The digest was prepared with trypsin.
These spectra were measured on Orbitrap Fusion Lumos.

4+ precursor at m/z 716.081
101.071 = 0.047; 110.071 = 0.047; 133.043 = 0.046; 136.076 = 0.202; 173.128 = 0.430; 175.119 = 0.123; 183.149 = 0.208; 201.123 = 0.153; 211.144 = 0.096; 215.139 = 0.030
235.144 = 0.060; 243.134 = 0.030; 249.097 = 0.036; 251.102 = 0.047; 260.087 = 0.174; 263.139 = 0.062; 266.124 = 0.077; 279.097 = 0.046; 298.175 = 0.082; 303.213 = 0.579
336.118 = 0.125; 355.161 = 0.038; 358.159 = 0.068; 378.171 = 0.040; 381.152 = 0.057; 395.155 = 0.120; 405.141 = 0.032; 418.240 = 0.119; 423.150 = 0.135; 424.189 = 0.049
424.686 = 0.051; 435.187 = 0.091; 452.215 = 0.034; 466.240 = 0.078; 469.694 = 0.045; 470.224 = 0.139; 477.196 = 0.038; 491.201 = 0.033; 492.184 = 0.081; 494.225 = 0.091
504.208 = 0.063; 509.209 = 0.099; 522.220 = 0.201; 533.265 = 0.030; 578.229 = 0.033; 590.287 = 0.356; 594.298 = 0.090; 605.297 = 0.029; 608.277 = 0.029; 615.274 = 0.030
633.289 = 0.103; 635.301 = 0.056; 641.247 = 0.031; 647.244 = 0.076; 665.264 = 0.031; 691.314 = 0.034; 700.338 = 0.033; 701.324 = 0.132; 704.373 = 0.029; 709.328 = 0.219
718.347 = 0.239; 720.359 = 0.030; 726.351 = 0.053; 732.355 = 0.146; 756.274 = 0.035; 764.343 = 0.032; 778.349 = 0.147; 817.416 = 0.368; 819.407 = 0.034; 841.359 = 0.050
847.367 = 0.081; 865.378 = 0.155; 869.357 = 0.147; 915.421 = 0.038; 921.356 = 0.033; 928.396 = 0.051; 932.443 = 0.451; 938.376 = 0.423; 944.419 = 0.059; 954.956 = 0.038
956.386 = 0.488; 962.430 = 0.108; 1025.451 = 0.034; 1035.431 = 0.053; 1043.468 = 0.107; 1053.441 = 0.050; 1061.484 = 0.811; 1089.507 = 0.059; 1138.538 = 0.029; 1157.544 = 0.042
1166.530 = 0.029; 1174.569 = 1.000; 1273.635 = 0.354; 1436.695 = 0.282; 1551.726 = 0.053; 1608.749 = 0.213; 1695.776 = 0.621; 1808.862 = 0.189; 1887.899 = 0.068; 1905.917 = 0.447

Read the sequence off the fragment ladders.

The neutral mass of the precursor (m/z 716.081, 4+) is 2860.295 Da.

y fragments, read from the C-terminus, starting with one water and one proton (19.018):
y1 175.119: +156.101 = R
y2 303.213: +128.094 = K
y3 418.240: +115.027 = D
y4 533.265: +115.025 = D
y5 590.287: +57.022 = G
y6 718.347: +128.060 = Q
y7 817.416: +99.069 = V
y8 932.443: +115.027 = D
y9 1061.484: +129.041 = E
y10 1174.569: +113.085 = L/I
y11 1273.635: +99.066 = V
y12 1436.695: +163.060 = Y
y13 1551.726: +115.031 = D
y14 1608.749: +57.023 = G
y15 1695.776: +87.027 = S
y16 1808.862: +113.086 = L/I
y17 1905.917: +97.055 = P
Taking the last y ion from MH+ leaves 955.39 = a gap, left open

b series, read from the N-terminus, starting from a proton (1.007):
b2 201.123: +200.116 = possibly L/I + S, or T + V (order not shown)
b4 466.240: +265.117 = possibly H + Q (order not shown)
b5 594.298: +128.058 = Q
b6 709.328: +115.030 = D
b7 869.357: +160.029 = C(+57.02)
b8 956.386: +87.029 = S
b9 1053.441: +97.055 = P
b10 1166.530: +113.089 = L/I

The steps fix [200.116 Da][265.117 Da]QDC[Carbamidomethyl]SPLSGDYVLEDVQGDDKR, where a mass stands for residues that they leave open. Read L as L or I.

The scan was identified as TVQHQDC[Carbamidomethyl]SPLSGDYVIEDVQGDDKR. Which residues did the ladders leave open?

200.116 Da is TV, whose residues add up to 200.116.
265.117 Da is QH, whose residues add up to 265.117.
Calculated mass 2860.293 Da; observed 2860.295 Da.

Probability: 0.99
Fragment annotation:
immonium Q	101.071
immonium H	110.071
immonium C(cam)	133.043
immonium Y	136.076
a(2)	173.128
y(1)	175.119
internal PL-CO	183.149
b(2)	201.123
internal PL	211.144
internal IE-CO	215.139
internal YV-CO	235.144
internal IE	243.134
internal DY-CO	251.102
internal SGD	260.087
internal YV	263.139
internal QH	266.124
internal DY	279.097
internal SPL	298.175
y(2)	303.213
internal GDY	336.118
internal IED	358.159
internal HQD	381.152
y(3)	418.240
internal SGDY	423.150
internal GDYV	435.187
b(4)	466.240
b(8)-H2O^2	469.694
internal PLSGD	470.224
internal QHQD	509.209
y(4)	533.265
y(5)	590.287
b(5)	594.298
internal PLSGDY	633.289
b(6)-H2O	691.314
y(6)-H2O	700.338
y(6)-NH3	701.324
b(6)	709.328
y(6)	718.347
y(7)	817.416
a(7)	841.359
b(7)	869.357
y(8)-NH3	915.421
a(8)	928.396
y(8)	932.443
b(8)-H2O	938.376
b(8)	956.386
a(9)	1025.451
b(9)-H2O	1035.431
y(9)-H2O	1043.468
b(9)	1053.441
y(9)	1061.484
y(10)-NH3	1157.544
b(10)	1166.530
y(10)	1174.569
y(11)	1273.635
y(12)	1436.695
y(13)	1551.726
y(14)	1608.749
y(15)	1695.776
y(16)	1808.862
y(17)-H2O	1887.899
y(17)	1905.917